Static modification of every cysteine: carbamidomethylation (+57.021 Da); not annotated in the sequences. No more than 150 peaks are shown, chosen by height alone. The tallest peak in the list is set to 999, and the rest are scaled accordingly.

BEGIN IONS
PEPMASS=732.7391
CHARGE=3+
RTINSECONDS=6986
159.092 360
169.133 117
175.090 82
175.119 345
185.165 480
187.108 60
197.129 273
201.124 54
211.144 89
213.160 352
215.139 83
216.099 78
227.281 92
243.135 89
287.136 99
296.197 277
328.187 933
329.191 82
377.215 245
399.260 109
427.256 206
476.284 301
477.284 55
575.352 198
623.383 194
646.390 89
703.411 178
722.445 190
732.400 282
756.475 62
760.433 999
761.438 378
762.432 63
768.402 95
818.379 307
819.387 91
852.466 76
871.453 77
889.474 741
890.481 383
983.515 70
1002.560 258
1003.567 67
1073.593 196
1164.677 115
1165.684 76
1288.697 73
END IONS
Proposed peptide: LVDVPVVWSQALEGGAVVTTR (99%)
PTMs: none; Monoisotopic mass: 2195.1950 Da; Intensity explained: 84%; Backbone bonds with an ion: 16 of 20; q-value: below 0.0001; Species: Paracoccus denitrificans; Precursor neutral mass: 2195.195 Da
Identified fragments:
175.119  y1
377.215  y3
476.284  y4
575.352  y5
646.390  y6
703.411  y7
760.433  y8
889.474  y9
1002.560  y10
1073.593  y11
1288.697  y13
213.160  b2
328.187  b3
427.256  b4
623.383  b6
722.445  b7
185.165  a2
399.260  a4
169.133  int(VP-CO)
197.129  int(VP)
201.124  int(VT)
215.139  int(LE-CO)
216.099  int(SQ)
243.135  int(LE)
287.136  int(SQA)
296.197  int(VPV)
159.092  imm. W
329.191  b3 isotope
477.284  y4 isotope
761.438  y8 isotope
890.481  y9 isotope
1003.567  y10 isotope

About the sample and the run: Sample: Paracoccus denitrificans PD1222. Experimental condition: strain: PD1222; material: cells; time: mid-exponential phase; extract: SDS lysate, tryptic peptides (SP3). Protease: trypsin. For these measurements the instrument was Q Exactive.